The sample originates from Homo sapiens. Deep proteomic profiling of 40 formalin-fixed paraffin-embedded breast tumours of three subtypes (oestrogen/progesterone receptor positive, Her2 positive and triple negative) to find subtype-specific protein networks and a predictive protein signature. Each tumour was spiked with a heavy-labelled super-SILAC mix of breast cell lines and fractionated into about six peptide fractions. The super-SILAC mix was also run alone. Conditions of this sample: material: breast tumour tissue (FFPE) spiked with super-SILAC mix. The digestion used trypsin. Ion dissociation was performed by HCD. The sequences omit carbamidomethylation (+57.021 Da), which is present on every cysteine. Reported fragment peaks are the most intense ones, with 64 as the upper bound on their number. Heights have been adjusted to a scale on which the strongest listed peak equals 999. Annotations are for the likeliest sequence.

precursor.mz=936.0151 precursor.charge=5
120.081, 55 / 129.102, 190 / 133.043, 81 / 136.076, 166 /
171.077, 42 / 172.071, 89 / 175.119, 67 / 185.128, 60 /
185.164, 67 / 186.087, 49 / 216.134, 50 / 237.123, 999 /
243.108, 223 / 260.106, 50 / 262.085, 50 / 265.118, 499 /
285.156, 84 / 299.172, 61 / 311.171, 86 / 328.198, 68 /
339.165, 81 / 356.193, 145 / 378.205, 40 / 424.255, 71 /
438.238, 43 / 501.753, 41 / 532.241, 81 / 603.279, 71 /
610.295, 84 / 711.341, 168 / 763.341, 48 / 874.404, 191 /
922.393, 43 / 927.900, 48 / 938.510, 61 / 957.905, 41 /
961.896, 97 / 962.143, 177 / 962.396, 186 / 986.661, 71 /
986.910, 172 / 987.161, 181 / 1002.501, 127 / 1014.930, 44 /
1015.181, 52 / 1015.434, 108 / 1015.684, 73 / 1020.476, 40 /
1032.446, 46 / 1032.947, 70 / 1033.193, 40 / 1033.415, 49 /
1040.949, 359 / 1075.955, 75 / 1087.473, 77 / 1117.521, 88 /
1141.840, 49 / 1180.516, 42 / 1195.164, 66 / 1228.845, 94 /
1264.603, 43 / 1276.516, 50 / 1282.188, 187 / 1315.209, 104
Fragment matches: 175.119 y1+, 610.295 y5+, 711.341 y6+, 874.404 y7+, 1002.501 y8+, 501.753 y8++, 1117.521 y9+, 1264.603 y10+, 763.341 y12++, 927.900 y15++, 1040.949 y17++, 1087.473 y28+++, 1141.840 y29+++, 1195.164 y30+++, 1228.845 y31+++, 1282.188 y32+++, 1315.209 y33+++, 265.118 b2+, 378.205 b3+, 1032.446 y17-NH3++, 532.241 b5-NH3+, 603.279 b6-NH3+, 237.123 a2+, 172.071 internal GN, 185.128 internal AL, 186.087 internal NA, 216.134 internal SK, 243.108 internal GNA, 260.106 internal VC, 262.085 internal CT, 285.156 internal LGN, 299.172 internal NAL, 356.193 internal LGNA, 120.081 imm(F), 133.043 imm(C(cam)), 136.076 imm(Y), 1032.947 y17-NH3++ 13C
Best candidate: TYLGNALVCTCYGGSRGFNCESKPEAEETCFDKYTGNTYR
Est. probability: 0.90
Chemical formula: C198H295N55O69S4
Calculated mass: 4675.0148 Da
Matched intensity: 68%
Backbone bonds with an ion: 18 of 39
Order not fixed by the main ion series: T1-Y2, G4-L7, G13-K23, P24-E25, A26-E28, T29-C30, G36-Y39